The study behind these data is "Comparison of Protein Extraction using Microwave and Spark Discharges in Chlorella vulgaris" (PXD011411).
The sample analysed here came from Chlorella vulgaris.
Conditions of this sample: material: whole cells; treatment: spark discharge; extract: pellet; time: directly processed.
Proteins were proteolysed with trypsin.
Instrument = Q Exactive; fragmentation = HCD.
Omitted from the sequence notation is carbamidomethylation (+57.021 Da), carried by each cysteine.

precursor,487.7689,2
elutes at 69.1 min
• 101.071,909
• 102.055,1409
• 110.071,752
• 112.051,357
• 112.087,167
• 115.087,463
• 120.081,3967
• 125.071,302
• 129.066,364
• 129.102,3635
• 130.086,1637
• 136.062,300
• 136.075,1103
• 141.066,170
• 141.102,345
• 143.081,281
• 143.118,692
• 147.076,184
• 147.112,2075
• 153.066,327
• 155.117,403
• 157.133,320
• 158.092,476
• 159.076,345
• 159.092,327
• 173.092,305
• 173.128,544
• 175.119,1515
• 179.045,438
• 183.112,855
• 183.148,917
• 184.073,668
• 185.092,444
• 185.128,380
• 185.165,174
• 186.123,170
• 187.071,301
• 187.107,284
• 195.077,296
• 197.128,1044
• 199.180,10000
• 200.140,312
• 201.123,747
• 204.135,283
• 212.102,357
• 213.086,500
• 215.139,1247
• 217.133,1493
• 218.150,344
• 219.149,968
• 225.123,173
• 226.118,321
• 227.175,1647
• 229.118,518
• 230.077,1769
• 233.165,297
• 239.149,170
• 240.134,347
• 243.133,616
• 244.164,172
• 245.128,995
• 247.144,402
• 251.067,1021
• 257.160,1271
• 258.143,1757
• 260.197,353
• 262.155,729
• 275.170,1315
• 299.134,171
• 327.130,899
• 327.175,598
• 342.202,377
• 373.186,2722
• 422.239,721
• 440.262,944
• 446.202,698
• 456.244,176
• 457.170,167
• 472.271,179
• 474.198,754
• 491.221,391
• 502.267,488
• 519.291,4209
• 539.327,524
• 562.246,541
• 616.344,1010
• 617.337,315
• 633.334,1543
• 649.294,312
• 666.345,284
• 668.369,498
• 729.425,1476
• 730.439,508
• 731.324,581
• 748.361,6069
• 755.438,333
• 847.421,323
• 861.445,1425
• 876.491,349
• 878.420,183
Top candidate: LIDNPFQK
How sure: 0.99
PTMs: none
Calculated monoisotopic mass: 973.5233 Da
Mass error: -0.0 ppm
Matched intensity: 60%
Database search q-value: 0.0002
Protein: GBF-interacting protein 1 N-terminal domain-containing protein (D9Q98_005548, A0A9D4YW17)
Taxon: Chlorella vulgaris
Neutral mass: 973.523 Da
Residues the ladder does not order: none
Fragment annotation: {"immonium Q": 101.071, "immonium F": 120.081, "y1-H2O": 129.102, "y1-NH3": 130.086, "y1": 147.112, "a2": 199.180, "int. ID-CO": 201.123, "int. NP": 212.102, "int. PF-CO": 217.133, "b2": 227.175, "int. ID": 229.118, "int. DN": 230.077, "int. PF": 245.128, "y2-H2O": 257.160, "y2-NH3": 258.143, "y2": 275.170, "int. DNP": 327.130, "b3": 342.202, "int. PFQ": 373.186, "y3": 422.239, "b4": 456.244, "int. DNPF": 474.198, "y4-NH3": 502.267, "y4": 519.291, "y5": 633.334, "y6": 748.361, "y7": 861.445}